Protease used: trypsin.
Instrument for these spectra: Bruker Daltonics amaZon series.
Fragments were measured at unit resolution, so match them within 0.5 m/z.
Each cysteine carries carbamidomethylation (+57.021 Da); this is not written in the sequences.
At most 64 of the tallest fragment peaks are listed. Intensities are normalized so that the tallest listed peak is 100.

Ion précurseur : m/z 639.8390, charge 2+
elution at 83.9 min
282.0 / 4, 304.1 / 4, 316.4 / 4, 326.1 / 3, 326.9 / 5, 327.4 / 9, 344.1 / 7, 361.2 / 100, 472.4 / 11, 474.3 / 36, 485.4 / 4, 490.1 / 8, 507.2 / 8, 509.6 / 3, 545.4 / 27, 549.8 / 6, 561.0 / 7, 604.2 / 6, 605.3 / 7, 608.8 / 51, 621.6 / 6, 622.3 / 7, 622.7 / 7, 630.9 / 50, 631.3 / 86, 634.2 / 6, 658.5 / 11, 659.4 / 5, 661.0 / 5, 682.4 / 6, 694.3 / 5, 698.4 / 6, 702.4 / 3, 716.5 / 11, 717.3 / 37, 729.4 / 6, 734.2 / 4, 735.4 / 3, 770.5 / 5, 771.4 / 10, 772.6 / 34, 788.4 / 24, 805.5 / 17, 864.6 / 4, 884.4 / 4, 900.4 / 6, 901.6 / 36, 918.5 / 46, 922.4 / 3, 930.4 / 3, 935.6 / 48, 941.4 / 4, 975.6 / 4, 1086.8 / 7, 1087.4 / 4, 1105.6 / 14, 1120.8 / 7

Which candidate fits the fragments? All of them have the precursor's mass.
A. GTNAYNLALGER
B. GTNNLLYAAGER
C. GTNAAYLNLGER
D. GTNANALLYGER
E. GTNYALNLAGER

Chosen: A (GTNAYNLALGER).

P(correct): 99%
Assignments: 326.1: b4-H2O; 361.2: y3; 474.3: y4; 507.2: b5; 545.4: y5; 561.0: y10^2+; 630.9: parent-H2O^2+; 658.5: y6; 659.4: y6 isotope; 716.5: b7-H2O; 772.6: y7; 788.4: b8-NH3; 805.5: b8; 918.5: b9; 935.6: y8; 975.6: b10